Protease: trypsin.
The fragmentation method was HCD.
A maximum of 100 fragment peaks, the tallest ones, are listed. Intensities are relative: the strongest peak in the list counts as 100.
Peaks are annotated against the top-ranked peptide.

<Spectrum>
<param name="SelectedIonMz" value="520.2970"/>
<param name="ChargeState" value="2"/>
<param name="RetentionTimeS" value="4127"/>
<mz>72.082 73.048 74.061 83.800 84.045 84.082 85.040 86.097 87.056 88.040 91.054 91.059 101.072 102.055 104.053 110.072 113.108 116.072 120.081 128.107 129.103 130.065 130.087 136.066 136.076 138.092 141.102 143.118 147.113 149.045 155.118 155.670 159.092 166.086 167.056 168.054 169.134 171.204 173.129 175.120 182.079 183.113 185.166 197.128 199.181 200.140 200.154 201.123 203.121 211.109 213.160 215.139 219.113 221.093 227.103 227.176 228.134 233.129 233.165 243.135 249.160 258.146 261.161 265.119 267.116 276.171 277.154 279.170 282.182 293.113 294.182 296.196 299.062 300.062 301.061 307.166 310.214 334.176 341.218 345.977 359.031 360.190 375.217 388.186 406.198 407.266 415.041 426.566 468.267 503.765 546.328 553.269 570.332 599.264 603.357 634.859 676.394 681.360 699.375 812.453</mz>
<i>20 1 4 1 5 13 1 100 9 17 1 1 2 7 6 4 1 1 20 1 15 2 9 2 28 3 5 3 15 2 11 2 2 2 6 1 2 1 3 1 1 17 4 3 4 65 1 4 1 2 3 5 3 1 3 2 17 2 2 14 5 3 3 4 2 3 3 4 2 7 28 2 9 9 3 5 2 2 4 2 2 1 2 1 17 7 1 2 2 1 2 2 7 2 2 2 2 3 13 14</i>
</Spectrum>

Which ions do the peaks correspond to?
y1 +K 147.11
y2 +F 294.18
y3 +I 407.27
y4 +Y 570.33
y5 +E 699.38
y6 +I 812.45
b2 +NL 228.13
b3 +I 341.22
y1-18 129.10
y1-17 130.09
y2-18 276.17
y2-17 277.15
y5-18 681.36
b2-17 211.11
a1 87.06
a2 200.14
int LI-28 199.18
int IE-28 215.14
int LI 227.18
int IF-28 233.17
int IE 243.14
int IF 261.16
int EY-28 265.12
int EY 293.11
int IEY-18 388.19
int IEY 406.20
int EYIF 553.27
immonium E-18 84.05
immonium K-17 84.08
immonium L/I 86.10
immonium E 102.06
immonium F 120.08
immonium Y 136.08

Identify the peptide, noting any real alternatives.
NLIEYIFK
Chance of being right: 99%

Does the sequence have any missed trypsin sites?
Missed sites: 0.

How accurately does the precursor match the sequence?
Since the calculated m/z is 520.2948, the error works out to +4.3 ppm.

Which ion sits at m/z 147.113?
Peak m/z 147.113 -> y1: the last residue (K), charge 1+.